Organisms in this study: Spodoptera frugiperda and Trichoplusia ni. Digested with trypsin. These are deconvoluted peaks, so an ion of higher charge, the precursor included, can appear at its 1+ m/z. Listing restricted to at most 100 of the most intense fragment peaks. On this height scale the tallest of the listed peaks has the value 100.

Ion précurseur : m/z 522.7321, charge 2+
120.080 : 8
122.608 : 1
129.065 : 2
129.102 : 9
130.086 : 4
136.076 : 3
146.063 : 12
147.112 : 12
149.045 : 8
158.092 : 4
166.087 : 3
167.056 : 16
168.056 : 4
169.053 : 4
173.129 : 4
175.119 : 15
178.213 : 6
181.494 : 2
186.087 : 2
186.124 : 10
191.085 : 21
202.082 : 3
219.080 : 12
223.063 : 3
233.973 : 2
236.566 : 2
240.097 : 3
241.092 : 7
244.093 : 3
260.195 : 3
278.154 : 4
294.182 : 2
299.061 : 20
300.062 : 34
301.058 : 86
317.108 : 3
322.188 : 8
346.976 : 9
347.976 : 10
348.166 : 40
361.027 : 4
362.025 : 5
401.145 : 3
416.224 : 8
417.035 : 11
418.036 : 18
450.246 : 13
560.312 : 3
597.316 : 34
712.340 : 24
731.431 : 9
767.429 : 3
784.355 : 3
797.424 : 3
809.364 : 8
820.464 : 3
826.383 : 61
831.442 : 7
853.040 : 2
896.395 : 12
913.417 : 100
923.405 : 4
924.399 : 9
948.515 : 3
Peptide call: MSNDFQFR
Reliability: 99%
Competing matches: none in contention
Elemental formula: C45H65N13O14S
Theoretical neutral mass: 1043.4495 Da
Intensity explained: 43%
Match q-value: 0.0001
Order not fixed by the main ion series: none
Marked peaks: [(120.080, "imm(F)"), (158.092, "y1-NH3"), (175.119, "y1"), (191.085, "a2"), (202.082, "internal SN"), (219.080, "b2"), (317.108, "internal SND"), (322.188, "y2"), (450.246, "y3"), (597.316, "y4"), (712.340, "y5"), (809.364, "y6-NH3"), (826.383, "y6"), (896.395, "y7-NH3"), (913.417, "y7")]